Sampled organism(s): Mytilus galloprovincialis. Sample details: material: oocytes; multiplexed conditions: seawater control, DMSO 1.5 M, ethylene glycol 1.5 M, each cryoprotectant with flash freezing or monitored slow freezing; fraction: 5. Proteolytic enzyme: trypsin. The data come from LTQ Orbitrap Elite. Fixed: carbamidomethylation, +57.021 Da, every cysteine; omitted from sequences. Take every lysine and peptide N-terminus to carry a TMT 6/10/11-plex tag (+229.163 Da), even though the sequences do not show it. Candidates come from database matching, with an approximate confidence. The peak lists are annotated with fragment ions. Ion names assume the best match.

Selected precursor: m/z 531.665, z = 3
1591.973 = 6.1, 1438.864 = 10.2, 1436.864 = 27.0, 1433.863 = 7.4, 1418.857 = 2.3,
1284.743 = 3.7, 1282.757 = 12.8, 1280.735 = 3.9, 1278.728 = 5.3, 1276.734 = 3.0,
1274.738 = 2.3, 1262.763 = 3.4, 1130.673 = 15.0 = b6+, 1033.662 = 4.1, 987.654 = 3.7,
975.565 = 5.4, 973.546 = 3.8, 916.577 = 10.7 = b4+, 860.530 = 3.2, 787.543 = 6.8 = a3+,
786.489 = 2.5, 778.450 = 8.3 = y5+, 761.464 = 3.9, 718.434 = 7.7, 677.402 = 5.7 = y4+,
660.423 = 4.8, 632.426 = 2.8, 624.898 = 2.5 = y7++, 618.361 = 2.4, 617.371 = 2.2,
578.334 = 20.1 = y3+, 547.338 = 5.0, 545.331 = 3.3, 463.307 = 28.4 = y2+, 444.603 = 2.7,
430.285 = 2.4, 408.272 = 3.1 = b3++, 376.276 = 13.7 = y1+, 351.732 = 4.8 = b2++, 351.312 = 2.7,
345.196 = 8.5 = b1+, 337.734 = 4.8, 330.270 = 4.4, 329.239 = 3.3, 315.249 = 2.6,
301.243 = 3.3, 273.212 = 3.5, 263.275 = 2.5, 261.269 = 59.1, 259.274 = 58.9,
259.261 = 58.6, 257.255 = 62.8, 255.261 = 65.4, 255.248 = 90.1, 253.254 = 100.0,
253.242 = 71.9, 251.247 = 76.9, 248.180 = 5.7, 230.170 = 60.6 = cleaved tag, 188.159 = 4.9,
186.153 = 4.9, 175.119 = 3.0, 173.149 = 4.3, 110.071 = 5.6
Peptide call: DKITVN(+0.98)SK
Estimated confidence: strong
Runners-up: n/a
Chemical formula: C62[13C]12H128N13[15N]3O21; Stretches of unproven order: none